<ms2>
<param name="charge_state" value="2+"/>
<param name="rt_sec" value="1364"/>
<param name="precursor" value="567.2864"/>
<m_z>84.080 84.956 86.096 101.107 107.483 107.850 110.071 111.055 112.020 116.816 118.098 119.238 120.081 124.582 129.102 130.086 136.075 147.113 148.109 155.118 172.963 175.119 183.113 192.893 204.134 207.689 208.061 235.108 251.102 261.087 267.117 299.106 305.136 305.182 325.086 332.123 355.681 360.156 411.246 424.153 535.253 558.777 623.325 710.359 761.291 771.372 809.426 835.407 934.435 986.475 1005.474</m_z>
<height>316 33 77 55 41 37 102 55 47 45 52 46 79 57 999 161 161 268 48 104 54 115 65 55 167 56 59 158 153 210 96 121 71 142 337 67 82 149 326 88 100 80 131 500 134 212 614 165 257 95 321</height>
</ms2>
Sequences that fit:
  KAYAMTYTGK (prob. 99%)
Mods: none
Mass error: -0.4 ppm
Bonds covered: 6 of 9
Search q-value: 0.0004
Neutral mass: 1132.558 Da
Explained peaks: {"y1+": 147.113, "y2+": 204.134, "y3+": 305.182, "y7+": 771.372, "y8+": 934.435, "y9+": 1005.474, "y1-H2O+": 129.102, "y1-NH3+": 130.086, "b2-NH3+": 183.113, "a1+": 101.107, "prec-NH3++": 558.777, "immonium K-NH3": 84.080, "immonium Y": 136.075}

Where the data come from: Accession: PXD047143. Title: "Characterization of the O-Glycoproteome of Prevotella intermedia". The sample was obtained from Prevotella intermedia ATCC 25611 = DSM 20706. The sample: strain: ATCC 25611. The proteins were cleaved with trypsin. Acquisition instrument: Orbitrap Fusion Lumos.